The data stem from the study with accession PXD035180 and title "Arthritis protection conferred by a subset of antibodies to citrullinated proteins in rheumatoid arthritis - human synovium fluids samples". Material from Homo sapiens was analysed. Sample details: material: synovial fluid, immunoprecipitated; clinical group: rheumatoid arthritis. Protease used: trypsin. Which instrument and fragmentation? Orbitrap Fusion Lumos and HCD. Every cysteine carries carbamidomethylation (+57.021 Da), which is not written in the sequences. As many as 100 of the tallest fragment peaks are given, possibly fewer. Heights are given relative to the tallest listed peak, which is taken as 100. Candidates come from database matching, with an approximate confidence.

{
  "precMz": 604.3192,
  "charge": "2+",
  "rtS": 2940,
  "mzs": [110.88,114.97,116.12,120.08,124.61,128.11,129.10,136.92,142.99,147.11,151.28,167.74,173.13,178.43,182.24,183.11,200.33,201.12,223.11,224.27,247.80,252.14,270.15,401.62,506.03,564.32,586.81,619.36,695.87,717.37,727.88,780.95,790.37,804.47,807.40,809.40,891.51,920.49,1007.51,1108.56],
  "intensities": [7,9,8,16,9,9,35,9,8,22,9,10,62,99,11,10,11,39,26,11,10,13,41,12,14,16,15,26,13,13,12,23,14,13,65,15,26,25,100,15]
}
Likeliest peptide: VTSIQDW(+3.99)VQK [0.85]
Mass error: -0.5 ppm | Matched intensity: 49% | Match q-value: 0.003 | Protein match: Haptoglobin (HP, P00738) | Protein positions: 392-401 | Stretches of unproven order: Q5-D6, W7-Q9
What each peak is: y8 (1007.51) | y6 (807.40) | a2 (173.13) | b3-H2O (270.15) | b2 (201.12) | y1-H2O (129.10) | y7 (920.49) | y1 (147.11) | y4 (564.32) | y9 (1108.56) | y6-NH3 (790.37) | b2-H2O (183.11)